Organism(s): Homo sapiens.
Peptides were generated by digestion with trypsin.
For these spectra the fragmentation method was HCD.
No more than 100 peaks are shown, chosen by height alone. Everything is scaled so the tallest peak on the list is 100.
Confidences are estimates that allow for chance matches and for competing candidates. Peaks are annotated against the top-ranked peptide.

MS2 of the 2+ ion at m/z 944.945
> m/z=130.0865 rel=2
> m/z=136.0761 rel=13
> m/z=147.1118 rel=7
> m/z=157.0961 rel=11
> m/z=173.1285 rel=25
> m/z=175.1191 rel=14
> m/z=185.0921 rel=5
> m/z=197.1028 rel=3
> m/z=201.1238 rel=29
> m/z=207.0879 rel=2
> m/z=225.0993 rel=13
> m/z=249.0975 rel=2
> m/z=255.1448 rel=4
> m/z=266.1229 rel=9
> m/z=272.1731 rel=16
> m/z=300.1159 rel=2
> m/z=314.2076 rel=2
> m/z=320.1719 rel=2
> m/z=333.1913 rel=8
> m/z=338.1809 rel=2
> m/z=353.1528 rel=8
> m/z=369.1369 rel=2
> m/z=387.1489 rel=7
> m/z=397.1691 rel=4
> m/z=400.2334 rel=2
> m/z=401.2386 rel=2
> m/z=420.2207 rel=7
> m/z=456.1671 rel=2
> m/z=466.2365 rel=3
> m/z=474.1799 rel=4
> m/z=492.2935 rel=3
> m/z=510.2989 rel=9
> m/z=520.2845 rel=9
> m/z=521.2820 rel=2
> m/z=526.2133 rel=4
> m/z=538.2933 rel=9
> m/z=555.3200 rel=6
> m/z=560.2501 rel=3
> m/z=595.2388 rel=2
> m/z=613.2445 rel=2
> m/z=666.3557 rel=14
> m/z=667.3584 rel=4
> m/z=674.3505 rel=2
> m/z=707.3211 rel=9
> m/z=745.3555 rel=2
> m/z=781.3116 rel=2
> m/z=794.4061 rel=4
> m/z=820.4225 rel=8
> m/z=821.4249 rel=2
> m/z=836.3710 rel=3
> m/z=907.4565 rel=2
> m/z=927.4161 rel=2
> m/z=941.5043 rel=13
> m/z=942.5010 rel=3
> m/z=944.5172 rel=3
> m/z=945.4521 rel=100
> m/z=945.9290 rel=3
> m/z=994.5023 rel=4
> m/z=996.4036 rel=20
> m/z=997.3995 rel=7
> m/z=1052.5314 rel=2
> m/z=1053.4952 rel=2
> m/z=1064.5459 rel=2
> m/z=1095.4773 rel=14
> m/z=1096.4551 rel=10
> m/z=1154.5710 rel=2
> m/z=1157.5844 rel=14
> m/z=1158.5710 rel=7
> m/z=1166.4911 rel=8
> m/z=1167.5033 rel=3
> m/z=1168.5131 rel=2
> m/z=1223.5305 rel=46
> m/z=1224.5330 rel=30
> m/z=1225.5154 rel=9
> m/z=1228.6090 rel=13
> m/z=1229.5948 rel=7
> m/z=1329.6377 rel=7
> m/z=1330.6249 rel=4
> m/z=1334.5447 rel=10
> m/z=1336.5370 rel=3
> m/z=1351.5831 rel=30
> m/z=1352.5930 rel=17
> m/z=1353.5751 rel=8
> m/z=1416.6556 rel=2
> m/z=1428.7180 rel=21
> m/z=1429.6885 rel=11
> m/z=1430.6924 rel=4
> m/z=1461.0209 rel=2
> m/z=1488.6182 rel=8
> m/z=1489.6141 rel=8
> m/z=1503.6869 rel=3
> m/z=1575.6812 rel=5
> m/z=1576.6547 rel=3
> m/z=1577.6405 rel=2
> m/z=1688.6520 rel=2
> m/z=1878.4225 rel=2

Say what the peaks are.
y1 +R at 175.1191 | y2 +P at 272.1731 | y3 +Q at 400.2334 | y4 +C[Carbamidomethyl] at 560.2501 | y5 +F at 707.3211 | y6 +E at 836.3710 | y7 +C[Carbamidomethyl] at 996.4036 | y8 +V at 1095.4773 | y9 +A at 1166.4911 | y10 +G at 1223.5305 | y11 +Q at 1351.5831 | y12 +H at 1488.6182 | y13 +S at 1575.6812 | b2 +TV at 201.1238 | b3 +L at 314.2076 | b4 +S at 401.2386 | b5 +H at 538.2933 | b6 +Q at 666.3557 | b8 +GA at 794.4061 | b10 +VC[Carbamidomethyl] at 1053.4952 | b12 +EF at 1329.6377 | y2-17 at 255.1448 | y11-17 at 1334.5447 | b5-18 at 520.2845 | a2 at 173.1285 | a5 at 510.2989 | int SH-28 at 197.1028 | int SH-18 at 207.0879 | int SH at 225.0993 | int HQ at 266.1229 | int LSH-18 at 320.1719 | int LSH at 338.1809 | b6 iso1 at 667.3584 | y7 iso1 at 997.3995 | y9 iso1 at 1167.5033 | y9 iso2 at 1168.5131 | y10 iso1 at 1224.5330 | y11 iso1 at 1352.5930 | y12 iso1 at 1489.6141

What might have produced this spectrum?
1. TVLSHQGAVC[Carbamidomethyl]EFC[Carbamidomethyl]QPR, probability 99%

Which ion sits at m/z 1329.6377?
Peak at m/z 1329.6377, assigned b12: the first 12 residues (TVLSHQGAVCEF), charge 1+.

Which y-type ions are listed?
y1, y2, y3, y4, y5, y6, y7, y8, y9, y10, y11, y12 and y13.

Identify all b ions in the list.
b2, b3, b4, b5, b6, b8, b10 and b12.

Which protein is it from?
DNA polymerase delta catalytic subunit (POLD1, P28340), residues 1017 to 1032.